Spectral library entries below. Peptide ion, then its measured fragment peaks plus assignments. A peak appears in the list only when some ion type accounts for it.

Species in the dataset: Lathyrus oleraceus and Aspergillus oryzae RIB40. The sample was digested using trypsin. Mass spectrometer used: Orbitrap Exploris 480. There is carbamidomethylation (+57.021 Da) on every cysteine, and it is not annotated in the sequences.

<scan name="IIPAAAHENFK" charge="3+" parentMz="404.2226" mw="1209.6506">
<mz>120.0808 129.1023 130.0864 147.1130 199.1806 227.1747 240.1342 311.1709 328.8344 337.6679 408.2257 408.7027 444.2212 484.2398 492.7481 537.2680 674.3277 745.3635 816.4039 887.4372</mz>
<ab>18 30 23 31 100 17 18 5 21 6 10 16 22 7 54 13 20 17 34 36</ab>
<assignment>"Imm-F" "y1-H2O" "y1-NH3" "y1" "a2" "b2" "internal-PAA" "internal-PAAA" "y9+++" "y5++" "y3" "y7++" "y8++" "y9-NH3++" "y9++" "y4" "y5" "y6" "y7" "y8"</assignment>
</scan>
Confidence in the match: 99%

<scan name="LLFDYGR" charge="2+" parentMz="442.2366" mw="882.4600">
<mz>120.0808 136.0760 175.1184 199.1802 227.1768 395.2039 510.2334 657.3019 770.3874</mz>
<ab>22 13 11 75 12 56 23 100 21</ab>
<assignment>"Imm-F" "Imm-Y" "y1" "a2" "b2" "y3" "y4" "y5" "y6"</assignment>
</scan>
Confidence in the match: 99%

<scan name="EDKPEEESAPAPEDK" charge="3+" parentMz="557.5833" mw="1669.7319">
<mz>129.1030 141.1035 147.1130 169.0970 227.1035 245.0776 262.1405 328.6660 342.1299 488.2346 559.2791 581.2574 656.3266 710.3090 814.3837 857.3499 926.3754 944.3809</mz>
<ab>19 11 11 19 20 9 20 55 9 92 21 14 100 20 8 11 18 9</ab>
<assignment>"y1-H2O" "internal-AP-CO" "y1" "internal-AP" "b4-NH3++" "b2" "y2" "y6++" "internal-PED" "y4" "y5" "b5-H2O" "y6" "b6-H2O" "y8" "b7" "b8-H2O" "b8"</assignment>
</scan>
Confidence in the match: 99%